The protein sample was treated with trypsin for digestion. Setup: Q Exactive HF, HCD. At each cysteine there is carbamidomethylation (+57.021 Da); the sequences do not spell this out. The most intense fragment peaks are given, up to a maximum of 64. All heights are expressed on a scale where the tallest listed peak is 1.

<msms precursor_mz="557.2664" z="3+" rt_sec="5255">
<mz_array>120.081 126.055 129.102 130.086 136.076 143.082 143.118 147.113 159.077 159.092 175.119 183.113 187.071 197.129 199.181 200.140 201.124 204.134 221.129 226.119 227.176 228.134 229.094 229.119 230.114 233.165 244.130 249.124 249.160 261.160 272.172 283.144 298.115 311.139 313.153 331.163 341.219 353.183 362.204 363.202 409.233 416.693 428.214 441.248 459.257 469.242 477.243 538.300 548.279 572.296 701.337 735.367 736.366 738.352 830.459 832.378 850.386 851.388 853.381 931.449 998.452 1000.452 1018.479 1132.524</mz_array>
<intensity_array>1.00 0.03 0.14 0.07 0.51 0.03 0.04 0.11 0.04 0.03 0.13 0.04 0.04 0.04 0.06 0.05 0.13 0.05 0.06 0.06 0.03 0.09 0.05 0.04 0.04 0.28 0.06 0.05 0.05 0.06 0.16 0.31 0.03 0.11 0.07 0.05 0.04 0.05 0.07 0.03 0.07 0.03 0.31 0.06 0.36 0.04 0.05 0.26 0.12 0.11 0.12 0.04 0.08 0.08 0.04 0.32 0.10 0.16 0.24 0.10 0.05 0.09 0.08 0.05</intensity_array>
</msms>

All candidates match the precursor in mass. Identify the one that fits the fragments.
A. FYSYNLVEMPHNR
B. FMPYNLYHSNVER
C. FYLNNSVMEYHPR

FYLNNSVMEYHPR (C). Matching the b and y ions to the spectrum gives 2 for A, 1 for B and 11 for C.

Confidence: 99%
Ions assigned: 175.119 [y1] | 272.172 [y2] | 409.233 [y3] | 572.296 [y4] | 701.337 [y5] | 832.378 [y6] | 416.693 [y6^2] | 931.449 [y7] | 1018.479 [y8] | 1132.524 [y9] | 311.139 [b2] | 283.144 [a2] | 200.140 [internal-LN-CO] | 228.134 [internal-LN] | 229.094 [internal-NN] | 120.081 [imm(F)] | 136.076 [imm(Y)]